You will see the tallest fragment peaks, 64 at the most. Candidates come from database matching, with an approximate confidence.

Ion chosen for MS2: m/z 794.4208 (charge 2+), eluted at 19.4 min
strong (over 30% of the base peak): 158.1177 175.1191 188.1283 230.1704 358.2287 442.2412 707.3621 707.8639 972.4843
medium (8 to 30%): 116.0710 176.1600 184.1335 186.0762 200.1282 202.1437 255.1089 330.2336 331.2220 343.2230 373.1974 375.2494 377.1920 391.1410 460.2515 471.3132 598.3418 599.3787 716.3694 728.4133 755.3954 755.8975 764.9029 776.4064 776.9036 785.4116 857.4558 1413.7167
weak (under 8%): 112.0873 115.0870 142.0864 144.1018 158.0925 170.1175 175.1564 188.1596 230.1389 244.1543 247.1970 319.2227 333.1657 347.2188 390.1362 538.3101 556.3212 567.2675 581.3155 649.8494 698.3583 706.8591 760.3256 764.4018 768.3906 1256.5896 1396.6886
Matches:
  [TMT6plex]-QLQEEDRGIDR 99%
Molecular formula: C62[13C]4H111N20[15N]O24
Monoisotopic mass: 1586.8215 Da
Intensity explained: 46%
Bonds covered: 8 of 10
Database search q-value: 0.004
Measured neutral mass: 1586.827 Da
Residues whose order the peaks leave open: Q3-E4, G8-I9
Fragment assignments: 112.0873 is imm(R-17), 158.0925 is y1-17, 175.1191 is y1, 230.1704 is intact tag, 330.2336 is a1, 358.2287 is b1, 442.2412 is y4-18, 460.2515 is y4, 471.3132 is b2, 598.3418 is y5-18, 649.8494 is b9^2+, 698.3583 is b10-18^2+, 707.3621 is b10^2+, 707.8639 is b10^2+ isotope, 728.4133 is b4, 785.4116 is parent-18^2+, 857.4558 is b5, 972.4843 is b6, 1396.6886 is b10-17, 1413.7167 is b10

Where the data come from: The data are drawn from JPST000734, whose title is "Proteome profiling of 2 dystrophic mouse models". Sample: Mus musculus. Sample conditions: strain: C57BL/6 background; material: tibialis anterior muscle; health: mixed: healthy and Duchenne muscular dystrophy models; time: 80 weeks of age; multiplexed genotypes: wild type, mdx, mdx52 (3 mice each); fraction: IEF fraction 35. Protease for the digest: trypsin. The peptide ions were fragmented by HCD; the mass spectrometer was Q Exactive.